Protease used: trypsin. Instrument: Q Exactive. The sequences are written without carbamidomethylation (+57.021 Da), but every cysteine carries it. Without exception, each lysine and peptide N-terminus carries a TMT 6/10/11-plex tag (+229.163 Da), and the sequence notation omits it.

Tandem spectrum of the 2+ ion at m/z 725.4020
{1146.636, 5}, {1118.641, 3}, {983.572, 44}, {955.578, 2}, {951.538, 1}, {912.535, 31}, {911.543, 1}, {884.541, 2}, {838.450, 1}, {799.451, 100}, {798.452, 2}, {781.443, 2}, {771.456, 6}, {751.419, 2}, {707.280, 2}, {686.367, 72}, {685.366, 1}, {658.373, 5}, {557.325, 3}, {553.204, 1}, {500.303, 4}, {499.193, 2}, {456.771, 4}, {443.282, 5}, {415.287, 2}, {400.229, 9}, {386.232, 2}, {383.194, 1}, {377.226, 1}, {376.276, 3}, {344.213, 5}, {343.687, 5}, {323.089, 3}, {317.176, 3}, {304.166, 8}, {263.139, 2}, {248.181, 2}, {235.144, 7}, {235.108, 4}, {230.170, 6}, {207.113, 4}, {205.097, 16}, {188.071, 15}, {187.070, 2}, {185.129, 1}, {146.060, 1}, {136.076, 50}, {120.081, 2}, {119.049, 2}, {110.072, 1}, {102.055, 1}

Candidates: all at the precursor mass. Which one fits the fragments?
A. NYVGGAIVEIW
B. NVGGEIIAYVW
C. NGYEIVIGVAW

The answer is B. Matching b and y ions: 2 for A, 11 for B and 2 for C.

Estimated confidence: secure
Assigned peaks:
- 205.097: y1
- 304.166: y2
- 344.213: b1
- 443.282: b2
- 500.303: b3
- 557.325: b4
- 686.367: b5
- 799.451: b6
- 912.535: b7
- 983.572: b8
- 1146.636: b9
- 781.443: b6-H2O
- 415.287: a2
- 658.373: a5
- 771.456: a6
- 884.541: a7
- 955.578: a8
- 1118.641: a9
- 185.129: internal-IA
- 187.070: internal-GE
- 207.113: internal-AY-CO
- 235.108: internal-AY
- 235.144: internal-YV-CO
- 263.139: internal-YV
- 102.055: imm(E)
- 136.076: imm(Y)
- 230.170: whole tag